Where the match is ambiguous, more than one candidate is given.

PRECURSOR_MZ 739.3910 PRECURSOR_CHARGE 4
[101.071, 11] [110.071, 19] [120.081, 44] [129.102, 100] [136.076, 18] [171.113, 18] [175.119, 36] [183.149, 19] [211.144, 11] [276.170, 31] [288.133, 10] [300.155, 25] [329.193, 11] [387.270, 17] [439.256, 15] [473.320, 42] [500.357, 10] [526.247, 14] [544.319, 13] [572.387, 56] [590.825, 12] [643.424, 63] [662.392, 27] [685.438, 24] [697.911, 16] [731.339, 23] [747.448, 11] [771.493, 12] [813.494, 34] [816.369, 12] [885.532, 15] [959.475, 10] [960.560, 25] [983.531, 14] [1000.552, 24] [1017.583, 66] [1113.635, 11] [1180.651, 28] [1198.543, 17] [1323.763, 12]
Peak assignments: {"y1 +R": 175.119, "y4 +AVK": 473.320, "y5 +V": 572.387, "y6 +A": 643.424, "y7 +Q": 771.493, "y8 +N": 885.532, "y9 +D": 1000.552, "y10 +L": 1113.635, "y12 +PI": 1323.763, "y12^2": 662.392, "y13^2 +A": 697.911, "y14^2 +V": 747.448, "y15^3 +H": 544.319, "b9": 959.475, "b13^2": 731.339, "y9-NH3": 983.531, "b3-H2O": 288.133, "int. VA": 171.113, "int. PI-CO": 183.149, "int. PI": 211.144, "int. FK": 276.170, "int. PILD": 439.256, "int. PAEDL": 526.247, "imm. Q": 101.071, "imm. H": 110.071, "imm. F": 120.081}
Assignment: ASFKPAEDLC[Trioxidation]TLHVAPILDNQAVAVKR
ID confidence: 80%

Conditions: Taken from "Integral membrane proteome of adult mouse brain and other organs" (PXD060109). The sample was sourced from Mus musculus. Conditions of this sample: genotype: wild type; material: lung; extract: integral membrane fraction (carbonate-extracted); time: adult. Cleavage enzyme: trypsin.